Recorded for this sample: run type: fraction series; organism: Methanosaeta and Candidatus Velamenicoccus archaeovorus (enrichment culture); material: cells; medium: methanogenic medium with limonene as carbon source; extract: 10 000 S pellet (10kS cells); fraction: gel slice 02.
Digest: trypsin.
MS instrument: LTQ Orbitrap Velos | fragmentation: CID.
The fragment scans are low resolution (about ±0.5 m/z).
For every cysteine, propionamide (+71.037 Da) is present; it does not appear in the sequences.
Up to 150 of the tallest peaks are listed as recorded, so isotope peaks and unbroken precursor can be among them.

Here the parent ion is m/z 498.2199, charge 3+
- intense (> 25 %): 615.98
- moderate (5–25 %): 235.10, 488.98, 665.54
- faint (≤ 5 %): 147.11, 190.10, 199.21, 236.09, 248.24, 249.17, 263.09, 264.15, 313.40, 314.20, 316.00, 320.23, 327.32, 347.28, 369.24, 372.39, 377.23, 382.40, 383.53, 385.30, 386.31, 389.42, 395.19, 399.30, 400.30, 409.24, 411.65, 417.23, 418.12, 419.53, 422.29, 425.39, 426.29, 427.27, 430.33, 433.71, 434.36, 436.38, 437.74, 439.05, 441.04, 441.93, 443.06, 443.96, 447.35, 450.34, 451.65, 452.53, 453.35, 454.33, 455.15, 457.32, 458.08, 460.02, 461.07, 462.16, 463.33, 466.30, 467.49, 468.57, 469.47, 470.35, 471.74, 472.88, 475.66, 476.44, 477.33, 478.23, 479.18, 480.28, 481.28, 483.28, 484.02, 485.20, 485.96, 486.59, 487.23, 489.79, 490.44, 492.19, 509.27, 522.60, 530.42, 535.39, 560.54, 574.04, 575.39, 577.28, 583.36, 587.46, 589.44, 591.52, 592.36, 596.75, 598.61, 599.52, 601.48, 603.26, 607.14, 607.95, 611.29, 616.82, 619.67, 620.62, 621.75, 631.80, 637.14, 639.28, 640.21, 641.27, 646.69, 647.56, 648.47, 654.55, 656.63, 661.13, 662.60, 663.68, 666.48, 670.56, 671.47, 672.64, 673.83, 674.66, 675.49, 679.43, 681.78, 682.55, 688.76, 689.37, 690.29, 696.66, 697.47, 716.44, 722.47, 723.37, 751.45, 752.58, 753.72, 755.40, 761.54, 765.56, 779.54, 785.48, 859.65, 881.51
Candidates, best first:
- YVGNAEHMDEATR, fairly confident
Theoretical neutral mass: 1491.6412 Da
Mass error: -2.3 ppm
Matched intensity: 63%
Backbone bonds with an ion: 2 of 12
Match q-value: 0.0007
Residues the ladder does not order: G3-R13
Ion assignments: y(11)²⁺ 615.98, y(12)²⁺ 665.54, b(2) 263.09, a(2) 235.10